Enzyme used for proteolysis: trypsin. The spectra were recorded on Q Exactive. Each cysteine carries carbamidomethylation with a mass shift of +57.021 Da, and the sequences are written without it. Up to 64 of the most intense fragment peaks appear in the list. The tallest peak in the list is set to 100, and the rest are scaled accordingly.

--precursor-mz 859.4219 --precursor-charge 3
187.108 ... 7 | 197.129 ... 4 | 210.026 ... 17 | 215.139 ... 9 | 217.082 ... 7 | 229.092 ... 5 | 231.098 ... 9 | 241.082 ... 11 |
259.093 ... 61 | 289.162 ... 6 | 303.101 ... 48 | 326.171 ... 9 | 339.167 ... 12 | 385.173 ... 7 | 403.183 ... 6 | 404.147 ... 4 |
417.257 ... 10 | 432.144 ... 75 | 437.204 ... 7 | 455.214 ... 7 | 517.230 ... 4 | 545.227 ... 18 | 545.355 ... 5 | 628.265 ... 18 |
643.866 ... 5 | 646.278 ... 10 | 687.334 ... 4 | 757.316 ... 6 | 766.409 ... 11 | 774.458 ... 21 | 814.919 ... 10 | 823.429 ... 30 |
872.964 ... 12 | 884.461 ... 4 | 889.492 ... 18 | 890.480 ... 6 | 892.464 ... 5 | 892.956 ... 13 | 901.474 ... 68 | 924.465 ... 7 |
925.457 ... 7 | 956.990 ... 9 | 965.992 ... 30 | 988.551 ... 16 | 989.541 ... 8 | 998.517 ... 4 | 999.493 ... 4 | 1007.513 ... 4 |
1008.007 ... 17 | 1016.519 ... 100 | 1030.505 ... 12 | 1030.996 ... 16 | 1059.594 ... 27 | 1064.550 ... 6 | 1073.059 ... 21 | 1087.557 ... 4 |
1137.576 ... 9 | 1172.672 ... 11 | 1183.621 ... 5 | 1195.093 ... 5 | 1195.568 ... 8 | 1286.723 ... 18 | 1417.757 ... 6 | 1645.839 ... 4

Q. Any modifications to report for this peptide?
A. Yes. Mods: acetylation on the N-terminus.

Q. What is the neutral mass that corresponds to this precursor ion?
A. 2575.244 Da, which is the difference m/z − 1.00728 multiplied by 3.

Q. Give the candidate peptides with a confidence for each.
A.
- [+42.0106]-MEEITEGVNNMNLAVDTQKKNR | firm, 99%

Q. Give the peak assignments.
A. IT-H2O internal at 197.129 | IT internal at 215.139 | DT internal at 217.082 | NN internal at 229.092 | TE internal at 231.098 | EE-H2O internal at 241.082 | EE internal at 259.093 | y_2 at 289.162 | b_2 at 303.101 | a_3 at 404.147 | y_3 at 417.257 | b_3 at 432.144 | a_4 at 517.230 | b_4 at 545.227 | y_4 at 545.355 | b_5-H2O at 628.265 | y_11++ at 643.866 | b_5 at 646.278 | b_6-H2O at 757.316 | y_13++ at 766.409 | y_6 at 774.458 | y_14-NH3++ at 814.919 | y_14++ at 823.429 | y_15++ at 872.964 | y_7 at 889.492 | y_16-H2O++ at 892.464 | y_16-NH3++ at 892.956 | y_16++ at 901.474 | y_17-H2O++ at 956.990 | y_17++ at 965.992 | y_8 at 988.551 | y_18-H2O++ at 1007.513 | y_18-NH3++ at 1008.007 | y_18++ at 1016.519 | y_9 at 1059.594 | y_19-NH3++ at 1064.550 | y_19++ at 1073.059 | y_20++ at 1137.576 | y_10 at 1172.672 | y_11 at 1286.723 | y_12 at 1417.757 | y_14 at 1645.839

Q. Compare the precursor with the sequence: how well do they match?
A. The m/z should be 859.4196 in theory, so the error is +2.7 ppm.

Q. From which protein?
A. Alba DNA/RNA-binding protein (IRP5, Q9LP53), residues 1 to 22.